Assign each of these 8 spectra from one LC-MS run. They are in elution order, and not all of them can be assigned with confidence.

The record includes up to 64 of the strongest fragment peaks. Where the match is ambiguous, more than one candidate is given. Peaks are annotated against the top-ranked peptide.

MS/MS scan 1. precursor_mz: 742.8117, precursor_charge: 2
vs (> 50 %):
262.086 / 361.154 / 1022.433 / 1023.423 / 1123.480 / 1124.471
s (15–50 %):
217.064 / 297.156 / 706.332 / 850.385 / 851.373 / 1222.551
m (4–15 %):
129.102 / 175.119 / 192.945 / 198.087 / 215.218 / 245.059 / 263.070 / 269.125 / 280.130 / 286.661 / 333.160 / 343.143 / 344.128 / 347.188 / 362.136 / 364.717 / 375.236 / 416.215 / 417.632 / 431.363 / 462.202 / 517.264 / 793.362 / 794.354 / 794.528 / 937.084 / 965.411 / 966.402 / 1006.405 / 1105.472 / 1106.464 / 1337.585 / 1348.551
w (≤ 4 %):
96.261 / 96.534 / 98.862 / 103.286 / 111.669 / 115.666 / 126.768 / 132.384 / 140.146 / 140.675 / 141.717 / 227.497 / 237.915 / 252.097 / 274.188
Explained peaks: y1 +R (175.119) | y2 +V (274.188) | y3 +T (375.236) | y6 +GC[+57.0215]N (706.332) | y7 +S (793.362) | y8 +G (850.385) | y9 +D (965.411) | y10 +G (1022.433) | y11 +T (1123.480) | y12 +V (1222.551) | b2 +M[+15.9949]N (262.086) | b3 +V (361.154) | b4 +T (462.202) | y11-H2O (1105.472) | y11-NH3 (1106.464) | b2-CH4SO (198.087) | b2-NH3 (245.059) | b3-CH4SO (297.156) | b3-H2O (343.143) | b3-NH3 (344.128) | a3 (333.160)
Rank 1: M[+15.9949]NVTGDGSGC[+57.0215]NTVR with an M+1 precursor
Estimated confidence: high
Molecular formula: C55H94N20O24S2

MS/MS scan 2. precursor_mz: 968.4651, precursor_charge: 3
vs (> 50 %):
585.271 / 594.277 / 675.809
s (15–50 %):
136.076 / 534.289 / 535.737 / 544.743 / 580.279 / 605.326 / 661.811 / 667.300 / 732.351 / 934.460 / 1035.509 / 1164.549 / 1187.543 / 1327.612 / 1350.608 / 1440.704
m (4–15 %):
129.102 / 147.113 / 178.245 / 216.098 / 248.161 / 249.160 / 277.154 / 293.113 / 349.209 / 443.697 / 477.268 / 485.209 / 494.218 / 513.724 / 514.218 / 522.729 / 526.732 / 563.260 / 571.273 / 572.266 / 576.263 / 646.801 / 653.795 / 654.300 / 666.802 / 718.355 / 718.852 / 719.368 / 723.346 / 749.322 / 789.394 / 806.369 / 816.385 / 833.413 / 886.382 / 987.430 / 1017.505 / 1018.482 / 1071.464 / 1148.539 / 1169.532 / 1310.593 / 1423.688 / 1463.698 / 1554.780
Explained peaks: y1 +K (147.113) | y2 +T (248.161) | y3 +T (349.209) | y4 +Q (477.268) | y5 +G (534.289) | y6 +A (605.326) | y7 +N (719.368) | y8 +N (833.413) | y9 +T (934.460) | y10 +T (1035.509) | y11 +E (1164.549) | y12 +Y (1327.612) | y13 +I (1440.704) | b2 +NT (216.098) | b7 (749.322) | b8 +H (886.382) | b8++ (443.697) | b9 +T (987.430) | b9++ (494.218) | b10++ +T (544.743) | b11 +V (1187.543) | b11++ (594.277) | b12 +Y (1350.608) | b12++ (675.809) | b13 +L (1463.698) | b13++ (732.351) | y1-H2O (129.102) | y8-NH3 (816.385) | y10-H2O (1017.505) | y10-NH3 (1018.482) | y12-NH3 (1310.593) | b9-H2O++ (485.209) | b10-H2O++ (535.737) | b11-H2O (1169.532) | b11-H2O++ (585.271) | b12-H2O++ (666.802) | b12-NH3++ (667.300) | b13-H2O++ (723.346) | int(YL-CO) (249.160) | int(YL) (277.154) | int(YE) (293.113) | Y immonium (136.076)
Rank 1: NTAD[-18.0106]HEVHTTVYLIYETTNNAGQTTK
Estimated confidence: moderate
Alternative assignments: NTADHE[-18.0106]VHTTVYLIYETTNNAGQTTK (very low)
Positional isomers that this scan does not fully resolve.

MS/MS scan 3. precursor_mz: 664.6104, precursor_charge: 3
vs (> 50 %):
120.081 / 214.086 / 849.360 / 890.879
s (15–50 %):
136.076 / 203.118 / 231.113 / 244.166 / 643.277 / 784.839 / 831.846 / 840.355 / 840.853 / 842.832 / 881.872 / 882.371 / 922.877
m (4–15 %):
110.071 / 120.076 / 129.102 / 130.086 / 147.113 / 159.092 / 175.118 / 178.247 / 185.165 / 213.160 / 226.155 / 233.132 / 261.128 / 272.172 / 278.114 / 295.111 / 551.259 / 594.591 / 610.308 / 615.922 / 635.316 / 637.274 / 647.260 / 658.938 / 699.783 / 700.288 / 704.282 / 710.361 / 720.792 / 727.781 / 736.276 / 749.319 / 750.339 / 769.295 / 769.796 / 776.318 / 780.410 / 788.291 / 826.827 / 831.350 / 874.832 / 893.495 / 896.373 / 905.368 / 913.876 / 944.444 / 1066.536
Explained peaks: y1 +K (147.113) | y2 +P (244.166) | y5 +NYN (635.316) | y6 +D[+37.9469] (788.291) | y11++ (699.783) | y12++ +V (749.319) | y13++ +A (784.839) | y14++ +E (849.360) | y15++ +M[+15.9949] (922.877) | b2 +FM[+15.9949] (295.111) | y1-H2O (129.102) | y1-NH3 (130.086) | y2-H2O (226.155) | y13-NH3++ (776.318) | y14-H2O++ (840.355) | y14-NH3++ (840.853) | y15-CH4SO++ (890.879) | y15-H2O++ (913.876) | b2-CH4SO (231.113) | prec-CH4SO+++ (643.277) | prec-NH3+++ (658.938) | int(NY) (278.114) | F immonium (120.081) | Y immonium (136.076) | y11++ isotope (700.288)
Rank 1: FM[+15.9949]EAVNYGYIDNYNPK, carrying a calcium ion in place of two protons (+37.947 Da) at an undetermined site
Estimated confidence: high

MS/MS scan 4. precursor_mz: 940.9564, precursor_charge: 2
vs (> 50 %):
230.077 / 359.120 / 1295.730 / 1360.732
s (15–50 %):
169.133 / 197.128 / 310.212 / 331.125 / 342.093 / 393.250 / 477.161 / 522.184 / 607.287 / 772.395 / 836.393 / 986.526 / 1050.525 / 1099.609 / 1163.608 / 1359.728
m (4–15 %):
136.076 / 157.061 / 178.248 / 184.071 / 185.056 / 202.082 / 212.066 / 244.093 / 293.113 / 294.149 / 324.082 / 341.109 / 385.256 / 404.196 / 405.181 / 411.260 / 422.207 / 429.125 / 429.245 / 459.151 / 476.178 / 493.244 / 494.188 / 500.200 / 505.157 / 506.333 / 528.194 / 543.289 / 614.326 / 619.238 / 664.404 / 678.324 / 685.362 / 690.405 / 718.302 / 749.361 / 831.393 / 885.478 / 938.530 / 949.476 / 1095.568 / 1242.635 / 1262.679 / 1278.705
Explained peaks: y2 +M[+15.9949]K (294.149) | y3 +Q (422.207) | y4 +A (493.244) | y5 +N (607.287) | y6 +A (678.324) | y7 +A (749.361) | y8 +S (836.393) | y9 +I (949.476) | y10 +T (1050.525) | y11 +I (1163.608) | y12 +V (1262.679) | y13 +P (1359.728) | b2 +NN[+0.9840] (230.077) | b3 +E (359.120) | b4 +Y (522.184) | b5 +P (619.238) | b6 +V (718.302) | b7 +I (831.393) | y3-H2O (404.196) | y3-NH3 (405.181) | y4-CH4SO (429.245) | y5-CH4SO (543.289) | y6-CH4SO (614.326) | y7-CH4SO (685.362) | y8-CH4SO (772.395) | y9-CH4SO (885.478) | y10-CH4SO (986.526) | y11-CH4SO (1099.609) | y13-CH4SO (1295.730) | b2-H2O (212.066) | b3-H2O (341.109) | b3-NH3 (342.093) | b4-NH3 (505.157) | a2 (202.082) | a3 (331.125) | a4 (494.188) | int(PV-CO) (169.133) | int(PV) (197.128) | int(EY) (293.113) | int(PVI) (310.212) | int(PVIT) (411.260) | Y immonium (136.076) | y13 isotope (1360.732)
Rank 1: NN[+0.9840]EYPVITISAANAQM[+15.9949]K
Estimated confidence: moderate
Alternative assignments: N[+0.9840]NEYPVITISAANAQM[+15.9949]K (very low)
Positional isomers that this scan does not fully resolve.

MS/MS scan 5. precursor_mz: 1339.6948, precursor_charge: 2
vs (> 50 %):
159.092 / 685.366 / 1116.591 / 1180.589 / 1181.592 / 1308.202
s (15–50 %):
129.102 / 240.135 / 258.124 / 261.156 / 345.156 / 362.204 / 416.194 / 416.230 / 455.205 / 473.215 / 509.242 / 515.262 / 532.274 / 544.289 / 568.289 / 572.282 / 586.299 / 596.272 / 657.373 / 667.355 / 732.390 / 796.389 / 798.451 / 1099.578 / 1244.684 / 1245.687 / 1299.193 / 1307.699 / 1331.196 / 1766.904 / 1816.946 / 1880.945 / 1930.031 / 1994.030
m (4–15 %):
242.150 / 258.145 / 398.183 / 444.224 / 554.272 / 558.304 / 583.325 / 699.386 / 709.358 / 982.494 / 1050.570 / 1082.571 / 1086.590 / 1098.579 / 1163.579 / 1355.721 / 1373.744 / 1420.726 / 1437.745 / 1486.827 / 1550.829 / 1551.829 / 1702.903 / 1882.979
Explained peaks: y2 +NK (261.156) | y3 +T (362.204) | y4 +M[+15.9949] (509.242) | y5 +S (596.272) | y6 +L (709.358) | y7 +S (796.389) | y9 +SV (982.494) | y11 +PT (1180.589) | y13 +Q[+0.9840]K (1437.745) | y14 +L (1550.829) | y16 +SE (1766.904) | y17 +N (1880.945) | y18 +I (1994.030) | y20++ +GI (1082.571) | b3 +VSA (258.145) | b4 +W (444.224) | b5 +A (515.262) | b6 +G (572.282) | b7 +I (685.366) | b8 +I (798.451) | b18 (1882.979) | y1-H2O (129.102) | y5-CH4SO (532.274) | y7-CH4SO (732.390) | y11-CH4SO (1116.591) | y11-NH3 (1163.579) | y12-CH4SO (1244.684) | y13-NH3 (1420.726) | y20-CH4SO++ (1050.570) | b3-H2O (240.135) | b6-H2O (554.272) | b7-H2O (667.355) | a4 (416.230) | a6 (544.289) | a7 (657.373) | prec-CH4SO++ (1307.699) | prec-NH3++ (1331.196) | int(AGI) (242.150) | int(AW) (258.124) | int(SAW) (345.156) | int(SAWA) (416.194) | W immonium (159.092) | y11 isotope (1181.592) | y12-CH4SO isotope (1245.687) | prec-CH4SO++ isotope (1308.202) | y14 isotope (1551.829)
Rank 1: VSAWAGIINSELQ[+0.9840]KPTSVSLSM[+15.9949]TNK
Estimated confidence: high
Molecular formula: C116H192N30O40S | Precursor mass error: +4.4 ppm

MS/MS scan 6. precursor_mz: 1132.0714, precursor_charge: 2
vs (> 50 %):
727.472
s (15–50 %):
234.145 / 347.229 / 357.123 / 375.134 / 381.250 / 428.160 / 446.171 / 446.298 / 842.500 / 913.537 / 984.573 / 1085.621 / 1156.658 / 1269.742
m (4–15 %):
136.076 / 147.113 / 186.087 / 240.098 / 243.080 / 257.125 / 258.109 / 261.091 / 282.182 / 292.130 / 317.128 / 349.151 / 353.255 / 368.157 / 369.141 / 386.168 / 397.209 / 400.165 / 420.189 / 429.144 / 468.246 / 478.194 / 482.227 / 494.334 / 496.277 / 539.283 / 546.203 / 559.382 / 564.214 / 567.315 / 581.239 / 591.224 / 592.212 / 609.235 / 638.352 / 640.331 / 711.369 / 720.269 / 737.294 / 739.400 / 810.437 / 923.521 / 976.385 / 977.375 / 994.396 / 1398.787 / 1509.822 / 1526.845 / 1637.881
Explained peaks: y1 +K (147.113) | y2 +S (234.145) | y3 +I (347.229) | y4 +V (446.298) | y5 +L (559.382) | y7 +PA (727.472) | y8 +D (842.500) | y9 +A (913.537) | y10 +A (984.573) | y11 +T (1085.621) | y12 +A (1156.658) | y13 +L (1269.742) | y14 +Q[+0.9840] (1398.787) | y15 +Q (1526.845) | b2 +EM (261.091) | b3 +N (375.134) | b4 +A (446.171) | b5 +Y (609.235) | b6 +Q (737.294) | b8 +QQ[+0.9840] (994.396) | y15-NH3 (1509.822) | y16-NH3 (1637.881) | b2-H2O (243.080) | b3-H2O (357.123) | b4-H2O (428.160) | b4-NH3 (429.144) | b5-H2O (591.224) | b5-NH3 (592.212) | b6-NH3 (720.269) | b8-H2O (976.385) | b8-NH3 (977.375) | a5 (581.239) | int(NA) (186.087) | int(QQ) (257.125) | int(QQ[+0.9840]) (258.109) | int(PAL) (282.182) | int(YQ) (292.130) | int(MNA) (317.128) | int(NAY) (349.151) | int(PALV) (381.250) | int(QQQ[+0.9840]) (386.168) | int(DPAL) (397.209) | int(YQQ) (420.189) | int(PALVI) (494.334) | Y immonium (136.076)
Rank 1: EMNAYQQQ[+0.9840]LATAADPALVISK
Estimated confidence: very high
Molecular formula: C98H159N25O34S | Precursor mass error: +3.6 ppm

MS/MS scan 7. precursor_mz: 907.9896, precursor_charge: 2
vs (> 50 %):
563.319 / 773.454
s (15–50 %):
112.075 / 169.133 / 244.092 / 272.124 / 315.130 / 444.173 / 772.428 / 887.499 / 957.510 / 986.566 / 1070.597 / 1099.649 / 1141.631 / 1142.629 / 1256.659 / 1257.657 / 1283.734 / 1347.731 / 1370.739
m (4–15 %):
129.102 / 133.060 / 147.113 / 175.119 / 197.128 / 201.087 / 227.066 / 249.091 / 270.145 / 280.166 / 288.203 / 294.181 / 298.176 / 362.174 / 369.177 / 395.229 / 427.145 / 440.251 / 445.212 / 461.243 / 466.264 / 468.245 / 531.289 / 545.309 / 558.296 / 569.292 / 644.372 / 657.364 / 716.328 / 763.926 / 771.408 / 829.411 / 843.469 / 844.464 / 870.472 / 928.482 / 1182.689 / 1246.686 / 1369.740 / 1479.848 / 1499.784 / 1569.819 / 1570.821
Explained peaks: y1 +K (147.113) | y2 +F (294.181) | y3 +T (395.229) | y4 +A (466.264) | y5 +P (563.319) | y7 +PL (773.454) | y8 +N (887.499) | y9 +V (986.566) | y10 +L (1099.649) | y11 +M[+15.9949] (1246.686) | y12 +T (1347.731) | y14++ +PV (772.428) | b2 +K[+27.9949]D (272.124) | b3 +P (369.177) | b4 +V (468.245) | b5 +T (569.292) | b6 +M[+15.9949] (716.328) | b7 +L (829.411) | b8 +V (928.482) | y5-H2O (545.309) | y8-NH3 (870.472) | y11-CH4SO (1182.689) | y12-CH4SO (1283.734) | y14-CH4SO (1479.848) | a1 (129.102) | a4 (440.251) | int(PV-CO) (169.133) | int(PV) (197.128) | int(TM[+15.9949]) (249.091) | int(PAT) (270.145) | int(PVT-H2O) (280.166) | int(PVT) (298.176) | int(TM[+15.9949]L) (362.174) | int(PVTM[+15.9949]) (445.212) | int(VTM[+15.9949]L) (461.243) | int(PVTM[+15.9949]L) (558.296) | int(PVTM[+15.9949]LV) (657.364)
Rank 1: K[+27.9949]DPVTM[+15.9949]LVNPLPATFK
Estimated confidence: high
Molecular formula: C83H135N19O24S | Precursor mass error: -0.1 ppm

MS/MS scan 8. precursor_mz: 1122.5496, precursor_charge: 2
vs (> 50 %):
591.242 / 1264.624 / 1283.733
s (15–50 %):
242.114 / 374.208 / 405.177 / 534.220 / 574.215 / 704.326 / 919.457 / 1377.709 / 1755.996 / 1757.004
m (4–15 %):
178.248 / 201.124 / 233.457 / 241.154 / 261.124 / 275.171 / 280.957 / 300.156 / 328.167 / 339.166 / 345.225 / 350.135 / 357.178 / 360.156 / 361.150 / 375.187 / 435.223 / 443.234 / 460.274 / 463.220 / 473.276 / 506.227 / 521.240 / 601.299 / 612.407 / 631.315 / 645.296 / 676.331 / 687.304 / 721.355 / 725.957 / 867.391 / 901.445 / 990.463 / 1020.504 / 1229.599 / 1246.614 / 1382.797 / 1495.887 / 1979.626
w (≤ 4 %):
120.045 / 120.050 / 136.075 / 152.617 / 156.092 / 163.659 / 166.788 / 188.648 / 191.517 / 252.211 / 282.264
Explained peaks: y3 +GAK (275.171) | y5 +MD (521.240) | y7 +SI (721.355) | y9 +PT (919.457) | y10 +T (1020.504) | y12 +PF (1264.624) | y13 +I (1377.709) | b2 +[+26.0157]-TN (242.114) | b3 +Y (405.177) | b4 +E (534.220) | b5 +G (591.242) | b6 +L (704.326) | b7 +Y (867.391) | y2-NH3 (201.124) | y9-H2O (901.445) | y12-H2O (1246.614) | b5-NH3 (574.215) | b6-NH3 (687.304) | a4 (506.227) | a6 (676.331) | int(EGL) (300.156) | int(YEG) (350.135) | int(YIP) (374.208) | int(YEGL) (463.220) | int(PTSIMD) (645.296) | Y immonium (136.075)
Rank 1: [+26.0157]-TNYEGLYIPFTPTSIMDGAK
Estimated confidence: high
Precursor mass error: +1.2 ppm

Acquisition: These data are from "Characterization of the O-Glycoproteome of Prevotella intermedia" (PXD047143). Sample species: Prevotella intermedia ATCC 25611 = DSM 20706. The sample: strain: ATCC 25611. Cleavage enzyme: trypsin. Instrument = Orbitrap Fusion Lumos.